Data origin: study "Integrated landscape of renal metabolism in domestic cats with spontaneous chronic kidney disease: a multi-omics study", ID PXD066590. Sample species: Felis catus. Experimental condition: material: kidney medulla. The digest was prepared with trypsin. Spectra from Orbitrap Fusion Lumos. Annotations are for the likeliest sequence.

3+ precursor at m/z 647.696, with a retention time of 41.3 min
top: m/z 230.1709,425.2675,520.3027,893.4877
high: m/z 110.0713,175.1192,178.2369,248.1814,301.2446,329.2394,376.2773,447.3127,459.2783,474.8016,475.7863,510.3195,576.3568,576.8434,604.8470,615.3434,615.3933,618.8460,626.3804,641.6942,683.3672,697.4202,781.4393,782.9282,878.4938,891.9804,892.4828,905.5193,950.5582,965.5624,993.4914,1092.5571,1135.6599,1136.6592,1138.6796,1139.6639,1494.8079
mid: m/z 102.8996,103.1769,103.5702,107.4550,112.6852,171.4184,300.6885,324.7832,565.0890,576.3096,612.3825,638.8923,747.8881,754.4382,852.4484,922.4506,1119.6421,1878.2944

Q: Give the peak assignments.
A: 230.1709 (whole tag), 425.2675 (b3(2+)), 376.2773 (y1), 782.9282 (y10(2+)), 447.3127 (y2), 618.8460 (b7(2+)), 474.8016 (b4(2+)), 993.4914 (y7), 510.3195 (b5(2+)), 683.3672 (b8(2+)), 641.6942 (precursor-H2O(3+)), 576.3568 (y3), 1092.5571 (y8), 747.8881 (b9(2+)), 922.4506 (y6)

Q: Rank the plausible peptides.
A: (+229.16)-FK(+229.16)DVAGC(+57.02)EEAK(+229.16) (prob. 0.99)

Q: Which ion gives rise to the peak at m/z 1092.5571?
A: m/z 1092.5571 corresponds to y8, i.e. the last 8 residues (VAGCEEAK), charge 1+.

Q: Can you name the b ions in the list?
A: b3, b4, b5, b7, b8 and b9.

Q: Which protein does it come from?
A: AAA+ ATPase domain-containing protein (AFG3L2, A0ABI7W9F3), residues 308 to 318.